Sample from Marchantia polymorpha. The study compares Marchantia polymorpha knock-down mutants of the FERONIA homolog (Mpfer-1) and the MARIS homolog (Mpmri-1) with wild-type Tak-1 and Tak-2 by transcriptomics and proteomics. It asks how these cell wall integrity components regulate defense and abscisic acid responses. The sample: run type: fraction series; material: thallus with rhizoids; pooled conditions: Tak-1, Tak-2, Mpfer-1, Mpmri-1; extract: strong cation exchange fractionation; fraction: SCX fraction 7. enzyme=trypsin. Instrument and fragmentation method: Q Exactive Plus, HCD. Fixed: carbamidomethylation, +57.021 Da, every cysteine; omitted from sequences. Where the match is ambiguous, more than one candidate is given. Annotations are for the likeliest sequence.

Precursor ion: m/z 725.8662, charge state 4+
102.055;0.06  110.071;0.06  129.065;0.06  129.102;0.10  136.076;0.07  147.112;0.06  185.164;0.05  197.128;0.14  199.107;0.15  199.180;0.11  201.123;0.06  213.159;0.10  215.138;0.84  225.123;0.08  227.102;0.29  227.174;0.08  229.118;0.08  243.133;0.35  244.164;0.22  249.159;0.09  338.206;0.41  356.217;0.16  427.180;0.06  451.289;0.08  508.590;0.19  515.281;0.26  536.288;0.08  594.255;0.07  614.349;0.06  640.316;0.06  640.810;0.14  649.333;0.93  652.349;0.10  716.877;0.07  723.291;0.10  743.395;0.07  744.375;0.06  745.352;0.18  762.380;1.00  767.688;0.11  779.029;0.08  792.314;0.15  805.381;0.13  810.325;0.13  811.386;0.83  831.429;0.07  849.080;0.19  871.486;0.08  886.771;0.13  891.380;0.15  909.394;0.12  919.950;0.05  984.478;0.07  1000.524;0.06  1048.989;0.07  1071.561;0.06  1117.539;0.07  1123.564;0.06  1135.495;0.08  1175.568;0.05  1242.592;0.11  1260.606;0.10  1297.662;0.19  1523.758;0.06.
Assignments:
102.06,a1
110.07,immonium H
129.10,y1-H2O
147.11,y1
197.13,internal VP
199.11,internal PT
199.18,internal IL-CO
201.12,internal EV-CO
215.14,a2
225.12,b2-H2O
227.10,internal PE
227.17,internal IL
229.12,internal EV
243.13,b2
244.16,y2
338.21,b3-H2O
356.22,b3
427.18,internal EPEA
451.29,b4-H2O
508.59,y14+++
515.28,y5
536.29,y10++
614.35,y6
649.33,y12++
723.29,internal PTHEEE
743.40,y7
745.35,y20+++
762.38,y14++
779.03,y21+++
811.39,y22+++
849.08,y23+++
871.49,y8
886.77,y24+++
919.95,y17++
984.48,y18++
1000.52,y9
1048.99,y19++
1071.56,y10
1260.61,b11-H2O
1297.66,y12
1523.76,y14
ID: EILLPTHEEESVPEPEAEKEVPSSPK
Estimated confidence: confident
Precursor mass error: +0.6 ppm
Matched intensity: 80%
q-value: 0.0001
Protein: Uncharacterized protein (AXG93_2381s1380, A0A176VQ56)
Neutral mass: 2899.436 Da
Stretches of unproven order: E1-I2, E10-V12, P13-E14, P15-E16, P22-S24